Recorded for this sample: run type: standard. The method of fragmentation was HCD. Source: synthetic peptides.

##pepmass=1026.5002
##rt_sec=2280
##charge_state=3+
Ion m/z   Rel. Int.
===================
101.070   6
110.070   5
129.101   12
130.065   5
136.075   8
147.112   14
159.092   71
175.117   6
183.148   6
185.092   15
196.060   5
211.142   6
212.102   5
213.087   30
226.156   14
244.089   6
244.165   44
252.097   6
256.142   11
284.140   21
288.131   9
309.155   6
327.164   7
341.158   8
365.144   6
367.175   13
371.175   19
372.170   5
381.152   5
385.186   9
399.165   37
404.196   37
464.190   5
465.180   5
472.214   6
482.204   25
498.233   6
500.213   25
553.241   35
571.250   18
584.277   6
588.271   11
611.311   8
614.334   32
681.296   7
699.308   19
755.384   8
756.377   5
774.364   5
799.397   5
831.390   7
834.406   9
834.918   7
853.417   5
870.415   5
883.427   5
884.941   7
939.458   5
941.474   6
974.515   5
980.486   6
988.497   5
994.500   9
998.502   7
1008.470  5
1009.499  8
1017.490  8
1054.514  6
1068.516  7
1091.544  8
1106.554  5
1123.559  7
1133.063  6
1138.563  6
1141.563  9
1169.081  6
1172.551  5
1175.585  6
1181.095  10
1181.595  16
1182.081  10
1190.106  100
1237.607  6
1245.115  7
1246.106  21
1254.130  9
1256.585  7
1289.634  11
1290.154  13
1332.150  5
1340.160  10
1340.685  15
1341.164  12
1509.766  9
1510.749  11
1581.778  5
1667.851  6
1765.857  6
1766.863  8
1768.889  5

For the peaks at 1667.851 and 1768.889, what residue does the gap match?
The separation is 101.038, consistent with threonine (T) at residue mass 101.048.

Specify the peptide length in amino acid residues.
The peptide is 29 residues long.

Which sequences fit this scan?
1) DPWTAQPTQGNLTSAPRGPGTLGC[+57.0215]PLC[+57.0215]PK: 99%

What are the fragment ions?
101.07 Q immonium | 129.10 y1-H2O | 147.11 y1 | 159.09 W immonium | 183.15 int. PL-CO | 185.09 a2 | 211.14 int. PL | 212.10 int. GPG | 213.09 b2 | 226.16 y2-H2O | 244.17 y2 | 256.14 int. PW-CO | 284.14 int. PW | 288.13 int. WT | 309.16 int. QPT-H2O | 327.16 int. QPT | 367.18 int. PWT-H2O | 371.18 a3 | 381.15 b3-H2O | 385.19 int. PWT | 399.17 b3 | 404.20 y3 | 482.20 b4-H2O | 498.23 int. PTQGN | 500.21 b4 | 553.24 b5-H2O | 571.25 b5 | 611.31 int. PTQGNL | 614.33 y5 | 681.30 b6-H2O | 699.31 b6 | 755.38 y14²⁺ | 774.36 y6 | 831.39 y7 | 834.41 y16²⁺ | 884.94 y17²⁺ | 941.47 y18²⁺ | 988.50 b19²⁺ | 998.50 y19²⁺ | 1008.47 b20-NH3²⁺ | 1133.06 y22-NH3²⁺ | 1141.56 y22²⁺ | 1181.10 y23-H2O²⁺ | 1181.60 y11-H2O | 1190.11 y23²⁺ | 1245.12 y24-H2O²⁺ | 1254.13 y24²⁺ | 1289.63 y25²⁺ | 1340.16 y26²⁺ | 1509.77 y14 | 1667.85 y16 | 1768.89 y17